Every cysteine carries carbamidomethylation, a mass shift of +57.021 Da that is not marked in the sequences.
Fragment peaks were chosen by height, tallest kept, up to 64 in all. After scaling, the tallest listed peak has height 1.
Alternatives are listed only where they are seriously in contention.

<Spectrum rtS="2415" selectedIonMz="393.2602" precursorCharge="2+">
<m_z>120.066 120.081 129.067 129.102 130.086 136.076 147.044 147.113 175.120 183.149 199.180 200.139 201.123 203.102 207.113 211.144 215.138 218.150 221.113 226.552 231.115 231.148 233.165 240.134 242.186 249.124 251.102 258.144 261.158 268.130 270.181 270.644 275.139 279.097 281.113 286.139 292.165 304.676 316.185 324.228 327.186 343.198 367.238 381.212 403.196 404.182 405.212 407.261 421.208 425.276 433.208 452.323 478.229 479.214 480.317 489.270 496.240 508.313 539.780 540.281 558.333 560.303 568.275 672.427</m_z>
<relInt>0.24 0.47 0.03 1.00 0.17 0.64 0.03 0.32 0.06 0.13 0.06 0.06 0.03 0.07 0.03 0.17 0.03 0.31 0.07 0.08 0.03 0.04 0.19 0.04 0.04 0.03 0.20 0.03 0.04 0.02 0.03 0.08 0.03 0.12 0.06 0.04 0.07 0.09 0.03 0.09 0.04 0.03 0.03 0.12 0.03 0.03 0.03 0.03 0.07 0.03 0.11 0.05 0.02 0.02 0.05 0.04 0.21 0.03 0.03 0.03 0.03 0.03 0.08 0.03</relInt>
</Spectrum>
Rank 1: IKPILTT
Confidence in the match: likely
Neutral mass: 784.506 Da
What each peak is:
m/z 218.150: b4-NH3 2+
m/z 120.066: y1
m/z 221.113: y2
m/z 203.102: y2-H2O
m/z 452.323: b4
m/z 242.186: b2
m/z 672.427: y6
m/z 316.185: y3-H2O

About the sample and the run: The sample was sourced from Fervidobacterium pennivorans DSM 9078. Sample conditions: strain: DSM 9078; genome: CP003260. Protein cleavage by trypsin. Spectrometer: Orbitrap Exploris 480.